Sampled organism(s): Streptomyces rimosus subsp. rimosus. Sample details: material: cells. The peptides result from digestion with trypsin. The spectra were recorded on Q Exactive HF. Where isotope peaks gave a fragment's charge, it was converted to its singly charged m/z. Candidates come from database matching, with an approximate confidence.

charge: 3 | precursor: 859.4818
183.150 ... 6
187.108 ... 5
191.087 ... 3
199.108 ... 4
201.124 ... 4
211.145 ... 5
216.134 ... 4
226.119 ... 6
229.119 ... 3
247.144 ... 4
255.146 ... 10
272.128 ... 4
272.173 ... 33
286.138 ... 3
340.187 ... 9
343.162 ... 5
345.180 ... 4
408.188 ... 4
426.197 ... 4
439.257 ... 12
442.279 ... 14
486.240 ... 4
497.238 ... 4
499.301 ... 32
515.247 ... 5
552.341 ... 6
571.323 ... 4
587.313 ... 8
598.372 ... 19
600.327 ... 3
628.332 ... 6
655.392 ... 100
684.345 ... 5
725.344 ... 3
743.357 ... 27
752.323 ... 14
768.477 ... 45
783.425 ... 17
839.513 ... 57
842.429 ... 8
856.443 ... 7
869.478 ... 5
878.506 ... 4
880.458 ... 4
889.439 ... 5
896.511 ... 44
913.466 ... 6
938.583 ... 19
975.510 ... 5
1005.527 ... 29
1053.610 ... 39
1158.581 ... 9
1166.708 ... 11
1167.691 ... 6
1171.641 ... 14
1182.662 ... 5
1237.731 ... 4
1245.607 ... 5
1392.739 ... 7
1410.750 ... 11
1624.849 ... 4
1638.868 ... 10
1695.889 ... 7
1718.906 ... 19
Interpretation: SKEPIEVIPTGSTALDVALGVGGIPR
Confidence in the match: 0.99
PTMs: none
Elemental formula: C114H194N30O37
Bonds covered: 15 of 25
Organism: Streptomyces rimosus
Neutral mass: 2575.424 Da
Order not shown by the fragments: S1-K2, P4-V7, P9-T13, G23-I24, P25-R26
Ion assignments:
183.150 ... 6 (PI-CO internal)
187.108 ... 5 (?)
191.087 ... 3 (?)
199.108 ... 4 (b2-NH3)
201.124 ... 4 (EV-CO internal)
211.145 ... 5 (PI internal)
216.134 ... 4 (b2)
226.119 ... 6 (?)
229.119 ... 3 (EV internal)
247.144 ... 4 (?)
255.146 ... 10 (y2-NH3)
272.128 ... 4 (?)
272.173 ... 33 (y2)
286.138 ... 3 (?)
340.187 ... 9 (EPI internal)
343.162 ... 5 (PTGS internal)
345.180 ... 4 (b3)
408.188 ... 4 (?)
426.197 ... 4 (?)
439.257 ... 12 (PIEV internal)
442.279 ... 14 (y4)
486.240 ... 4 (?)
497.238 ... 4 (?)
499.301 ... 32 (y5)
515.247 ... 5 (PTGSTA internal)
552.341 ... 6 (PIEVI internal)
571.323 ... 4 (?)
587.313 ... 8 (?)
598.372 ... 19 (y6)
600.327 ... 3 (?)
628.332 ... 6 (?)
655.392 ... 100 (y7)
684.345 ... 5 (?)
725.344 ... 3 (?)
743.357 ... 27 (?)
752.323 ... 14 (?)
768.477 ... 45 (y8)
783.425 ... 17 (b7)
839.513 ... 57 (y9)
842.429 ... 8 (?)
856.443 ... 7 (?)
869.478 ... 5 (b17 2+)
878.506 ... 4 (b8-H2O)
880.458 ... 4 (?)
889.439 ... 5 (?)
896.511 ... 44 (b8)
913.466 ... 6 (?)
938.583 ... 19 (y10)
975.510 ... 5 (?)
1005.527 ... 29 (?)
1053.610 ... 39 (y11)
1158.581 ... 9 (?)
1166.708 ... 11 (y12)
1167.691 ... 6 (?)
1171.641 ... 14 (?)
1182.662 ... 5 (?)
1237.731 ... 4 (y13)
1245.607 ... 5 (?)
1392.739 ... 7 (b14-H2O)
1410.750 ... 11 (b14)
1624.849 ... 4 (?)
1638.868 ... 10 (b16)
1695.889 ... 7 (?)
1718.906 ... 19 (?)